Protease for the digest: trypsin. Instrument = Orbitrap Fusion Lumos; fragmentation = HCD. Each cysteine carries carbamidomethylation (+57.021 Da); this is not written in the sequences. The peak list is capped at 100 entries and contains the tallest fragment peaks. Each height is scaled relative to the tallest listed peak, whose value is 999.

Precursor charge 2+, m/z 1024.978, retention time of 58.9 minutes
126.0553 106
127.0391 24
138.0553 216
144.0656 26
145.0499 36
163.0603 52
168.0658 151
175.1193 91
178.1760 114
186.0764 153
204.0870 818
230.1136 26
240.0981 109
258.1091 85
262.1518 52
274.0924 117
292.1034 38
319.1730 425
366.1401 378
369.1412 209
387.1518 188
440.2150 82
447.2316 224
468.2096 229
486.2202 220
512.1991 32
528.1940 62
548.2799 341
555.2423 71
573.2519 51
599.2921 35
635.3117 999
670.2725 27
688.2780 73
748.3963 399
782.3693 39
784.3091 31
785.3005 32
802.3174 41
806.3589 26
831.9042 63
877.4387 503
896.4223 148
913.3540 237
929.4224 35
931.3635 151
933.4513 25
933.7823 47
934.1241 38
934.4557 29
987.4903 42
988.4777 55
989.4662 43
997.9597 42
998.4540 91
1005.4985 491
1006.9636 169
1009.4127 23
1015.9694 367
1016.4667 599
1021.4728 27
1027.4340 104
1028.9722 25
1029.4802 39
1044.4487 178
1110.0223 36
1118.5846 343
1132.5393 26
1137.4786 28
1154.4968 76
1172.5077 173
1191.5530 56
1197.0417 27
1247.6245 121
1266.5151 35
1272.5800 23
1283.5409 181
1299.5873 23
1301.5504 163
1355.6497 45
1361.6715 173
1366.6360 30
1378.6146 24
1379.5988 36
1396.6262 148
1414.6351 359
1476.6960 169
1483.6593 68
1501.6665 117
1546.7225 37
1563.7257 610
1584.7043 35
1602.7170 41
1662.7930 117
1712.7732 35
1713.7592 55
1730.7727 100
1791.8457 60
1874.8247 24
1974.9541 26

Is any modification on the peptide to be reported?
No modification to report.

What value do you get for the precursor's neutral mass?
Computed: 2047.941 Da. Method: (m/z − 1.00728) × 2.

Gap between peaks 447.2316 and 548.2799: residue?
The separation is 101.0483, consistent with threonine (T) at residue mass 101.0477.

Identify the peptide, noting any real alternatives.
{"EQEVSDNELQELSTQGSR": "very strong"}

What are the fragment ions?
175.12 (y1), 230.11 (a2), 240.10 (b2-H2O), 258.11 (b2), 262.15 (y2), 319.17 (y3), 369.14 (b3-H2O), 387.15 (b3), 447.23 (y4), 468.21 (b4-H2O), 486.22 (b4), 548.28 (y5), 555.24 (b5-H2O), 573.25 (b5), 635.31 (y6), 670.27 (b6-H2O), 688.28 (b6), 748.40 (y7), 782.37 (y14 2+), 784.31 (b7-H2O), 785.30 (b7-NH3), 802.32 (b7), 831.90 (y15 2+), 877.44 (y8), 896.42 (y16 2+), 913.35 (b8-H2O), 931.36 (b8), 987.49 (y9-H2O), 988.48 (y9-NH3), 1005.50 (y9), 1015.97 (precursor-H2O 2+), 1016.47 (precursor-NH3 2+), 1044.45 (b9), 1118.58 (y10), 1154.50 (b10-H2O), 1172.51 (b10), 1247.62 (y11), 1283.54 (b11-H2O), 1301.55 (b11), 1361.67 (y12), 1396.63 (b12-H2O), 1414.64 (b12), 1476.70 (y13), 1483.66 (b13-H2O), 1501.67 (b13), 1563.73 (y14), 1584.70 (b14-H2O), 1602.72 (b14), 1662.79 (y15), 1712.77 (b15-H2O), 1713.76 (b15-NH3), 1730.77 (b15), 1791.85 (y16), 1874.82 (b17)

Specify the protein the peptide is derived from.
Clusterin (Clu, Q06890, Mus musculus), residues 22 to 39.

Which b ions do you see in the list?
b2, b3, b4, b5, b6, b7, b8, b9, b10, b11, b12, b13, b14, b15 and b17.

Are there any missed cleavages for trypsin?
No missed cleavages.